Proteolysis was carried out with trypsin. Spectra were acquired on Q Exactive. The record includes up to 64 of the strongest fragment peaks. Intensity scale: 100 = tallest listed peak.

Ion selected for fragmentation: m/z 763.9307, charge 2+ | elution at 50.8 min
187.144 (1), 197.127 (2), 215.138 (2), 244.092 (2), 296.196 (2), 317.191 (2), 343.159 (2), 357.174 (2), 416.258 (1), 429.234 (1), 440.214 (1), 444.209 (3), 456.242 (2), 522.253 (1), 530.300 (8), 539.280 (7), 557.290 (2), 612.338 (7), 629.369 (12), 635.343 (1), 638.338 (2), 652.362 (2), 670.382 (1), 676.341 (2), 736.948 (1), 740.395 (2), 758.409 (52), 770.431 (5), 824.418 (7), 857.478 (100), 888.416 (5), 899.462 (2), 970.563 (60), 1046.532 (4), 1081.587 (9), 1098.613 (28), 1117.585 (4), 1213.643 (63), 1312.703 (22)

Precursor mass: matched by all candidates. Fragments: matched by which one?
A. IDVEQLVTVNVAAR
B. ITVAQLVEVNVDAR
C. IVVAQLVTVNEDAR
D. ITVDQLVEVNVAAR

D, that is, ITVDQLVEVNVAAR.

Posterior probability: 0.99
Assigned peaks:
- a_2, 187.14
- b_2-H2O, 197.13
- b_2, 215.14
- internal DQ, 244.09
- b_3-H2O, 296.20
- y_3, 317.19
- internal VDQ, 343.16
- internal DQL, 357.17
- y_4, 416.26
- b_4, 429.23
- internal TVDQ, 444.21
- internal VDQL, 456.24
- y_5, 530.30
- b_5-H2O, 539.28
- b_5, 557.29
- y_6-NH3, 612.34
- y_6, 629.37
- b_6-H2O, 652.36
- y_7-H2O, 740.40
- y_7, 758.41
- y_8, 857.48
- y_9, 970.56
- y_10-NH3, 1081.59
- y_10, 1098.61
- y_11, 1213.64
- y_12, 1312.70